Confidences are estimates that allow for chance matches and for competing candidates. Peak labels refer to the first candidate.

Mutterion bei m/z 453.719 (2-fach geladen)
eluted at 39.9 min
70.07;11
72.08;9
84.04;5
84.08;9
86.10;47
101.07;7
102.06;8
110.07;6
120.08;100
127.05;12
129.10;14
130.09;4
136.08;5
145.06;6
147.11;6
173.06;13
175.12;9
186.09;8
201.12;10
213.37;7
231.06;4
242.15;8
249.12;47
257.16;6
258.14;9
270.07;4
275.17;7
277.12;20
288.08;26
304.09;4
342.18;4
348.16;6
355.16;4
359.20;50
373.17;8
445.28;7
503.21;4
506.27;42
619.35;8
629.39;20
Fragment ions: y(1) +R (175.12); y(3) +PS (359.20); y(4) +F (506.27); y(5) +L (619.35); b(2) +GD (173.06); b(3) +D (288.08); y(3)-NH3 (342.18); b(3)-H2O (270.07); a(2) (145.06); internal DD (231.06); immonium P (70.07); immonium L/I (86.10); immonium F (120.08)
Possible peptides:
#1 GDDLFPSR [0.99]
Chemical formula: C39H59N11O14 | Calculated mass: 905.4243 Da | Explained intensity: 55% | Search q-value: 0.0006 | Precursor neutral mass: 905.423 Da | Order taken from the database: G1-D2, P6-S7

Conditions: Sample origin: Maribacter sp. MAR_2009_72. Recorded for this sample: strain: MAR_2009_72 (DSM 29384); material: cells; medium: HaHa_100V with 0.3 g/L casamino acids; treatment: galactose; dose: 2 g/L; time: harvest at OD600 0.25. The digesting enzyme was trypsin. Instrument: Q Exactive HF (fragmentation by HCD).